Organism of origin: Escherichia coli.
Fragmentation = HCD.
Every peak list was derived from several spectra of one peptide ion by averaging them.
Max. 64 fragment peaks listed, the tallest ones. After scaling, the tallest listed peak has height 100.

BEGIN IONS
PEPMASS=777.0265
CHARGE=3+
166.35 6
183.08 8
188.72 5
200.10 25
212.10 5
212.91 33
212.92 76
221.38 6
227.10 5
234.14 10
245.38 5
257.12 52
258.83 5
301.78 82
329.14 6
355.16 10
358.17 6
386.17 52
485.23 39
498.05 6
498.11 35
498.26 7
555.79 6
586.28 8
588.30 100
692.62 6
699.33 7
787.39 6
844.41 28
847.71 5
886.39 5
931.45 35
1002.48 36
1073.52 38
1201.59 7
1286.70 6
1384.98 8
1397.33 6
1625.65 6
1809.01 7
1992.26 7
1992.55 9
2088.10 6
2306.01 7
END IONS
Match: (+57.02)-AQEVTADNNQQAASGAQPEQSK - moderate; or AQE(+57.02)VTADNNQQAASGAQPEQSK - very low
Localization is not certain.
From protein: Multidrug efflux pump subunit AcrA (acrA, P0AE06) | Position in protein: 375-396 | Species: Escherichia coli
Ions assigned for the first candidate: 234.14 y2+; 588.30 y5+; 787.39 y7+; 844.41 y8+; 931.45 y9+; 1002.48 y10+; 1073.52 y11+; 1201.59 y12+; 257.12 b2+; 386.17 b3+; 485.23 b4+; 586.28 b5+; 886.39 b8+; 699.33 y6-NH3+; 358.17 a3+; 200.10 int(QA); 227.10 int(PE); 355.16 int(QPE)